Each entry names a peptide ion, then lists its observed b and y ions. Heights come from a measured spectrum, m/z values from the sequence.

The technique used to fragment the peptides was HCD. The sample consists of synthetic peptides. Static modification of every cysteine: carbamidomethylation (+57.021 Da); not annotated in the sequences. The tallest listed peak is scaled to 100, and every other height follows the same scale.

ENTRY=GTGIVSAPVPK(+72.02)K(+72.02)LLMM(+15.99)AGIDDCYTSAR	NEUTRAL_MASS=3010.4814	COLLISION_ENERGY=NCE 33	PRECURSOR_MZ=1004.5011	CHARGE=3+
peak_mz|relative abundance|ion
159.076|11.93|b2
175.119|100.00|y1
216.098|22.96|b3
246.156|21.70|y2
329.182|69.87|b4
333.188|45.61|y3
428.250|46.31|b5
434.236|50.34|y4
515.282|8.87|b6
540.308|9.53|b11++
586.320|38.92|b7
597.299|40.94|y5
640.366|15.77|b12++
683.372|13.73|b8
696.909|10.56|b13++
782.441|51.86|b9
1079.609|17.88|b11
1157.489|58.11|y10
1279.726|24.22|b12
1392.810|24.23|b13
1505.894|7.89|b14
//

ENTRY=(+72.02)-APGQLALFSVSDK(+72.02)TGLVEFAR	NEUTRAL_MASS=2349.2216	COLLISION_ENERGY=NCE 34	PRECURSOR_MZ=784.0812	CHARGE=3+
peak_mz|relative abundance|ion
144.066|2.07|b1
175.119|16.20|y1
241.118|4.76|b2
246.156|9.42|y2
298.140|4.87|b3
311.171|0.78|y5++
393.224|25.98|y3
396.224|24.62|y7++
426.198|13.78|b4
522.267|40.60|y4
539.282|23.32|b5
546.806|2.58|y9++
610.320|22.89|b6
621.336|45.68|y5
723.404|6.79|b7
734.420|16.69|y6
791.441|100.00|y7
870.472|1.67|b8
892.489|74.22|y8
1092.605|24.15|y9
1207.632|20.98|y10
1258.631|2.16|b12
1294.664|51.46|y11
1393.732|7.67|y12
1480.764|10.80|y13
1627.833|4.11|y14
1740.917|0.84|y15
//

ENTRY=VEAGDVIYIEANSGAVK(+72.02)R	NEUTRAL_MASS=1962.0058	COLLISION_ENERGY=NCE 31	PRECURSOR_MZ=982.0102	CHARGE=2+
peak_mz|relative abundance|ion
175.119|100.00|y1
229.118|77.59|b2
300.155|20.42|b3
357.177|18.55|b4
375.235|14.25|y2
472.204|61.62|b5
474.303|7.61|y3
502.262|23.41|y9++
545.341|3.39|y4
571.272|39.84|b6
602.362|6.96|y5
684.356|10.75|b7
689.394|10.09|y6
803.437|10.74|y7
847.420|2.47|b8
874.474|34.64|y8
960.504|18.99|b9
1003.517|71.34|y9
1116.601|54.74|y10
1274.626|6.04|b12
1279.664|98.97|y11
1392.748|42.04|y12
1489.717|4.47|b15
1491.817|10.51|y13
1606.844|4.43|y14
1663.865|8.12|y15
//

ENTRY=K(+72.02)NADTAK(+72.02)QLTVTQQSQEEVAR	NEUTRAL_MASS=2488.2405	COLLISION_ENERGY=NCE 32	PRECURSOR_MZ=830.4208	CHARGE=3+
peak_mz|relative abundance|ion
175.119|36.25|y1
246.156|47.88|y2
251.119|1.22|b4++
315.166|34.64|b2
337.161|1.45|b6++
345.224|26.68|y3
386.203|10.45|b3
409.704|2.00|y7++
437.219|56.25|b7++
474.267|19.87|y4
501.249|34.96|b8++
537.762|2.07|y9++
557.791|14.60|b9++
588.286|4.42|y10++
602.278|21.74|b5
603.310|28.66|y5
608.314|23.71|b10++
637.820|0.79|y11++
657.849|1.47|b11++
673.315|36.06|b6
688.344|3.33|y12++
708.372|3.06|b12++
731.368|29.69|y6
744.886|2.72|y13++
772.402|6.57|b13++
818.400|99.61|y7
873.431|23.01|b7
944.492|2.01|y16++
946.459|62.60|y8
1001.490|40.01|b8
1008.498|6.92|b17++
1074.517|42.63|y9
1114.574|6.67|b9
1175.565|100.00|y10
1215.622|4.77|b10
1274.634|41.46|y11
1314.690|4.57|b11
1375.681|37.79|y12
1488.765|9.65|y13
1543.796|1.14|b13
1616.824|0.42|y14
//

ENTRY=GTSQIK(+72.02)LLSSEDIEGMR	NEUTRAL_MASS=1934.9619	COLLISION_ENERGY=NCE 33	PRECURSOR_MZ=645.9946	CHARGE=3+
peak_mz|relative abundance|ion
159.076|10.79|b2
175.119|100.00|y1
306.159|6.92|y2
363.181|24.99|y3
487.251|7.93|b5
492.223|40.53|y4
605.308|26.15|y5
687.367|9.25|b6
720.334|33.23|y6
725.366|6.20|y12++
800.451|13.67|b7
849.377|24.17|y7
936.409|21.63|y8
1023.441|57.28|y9
1136.525|11.33|y10
//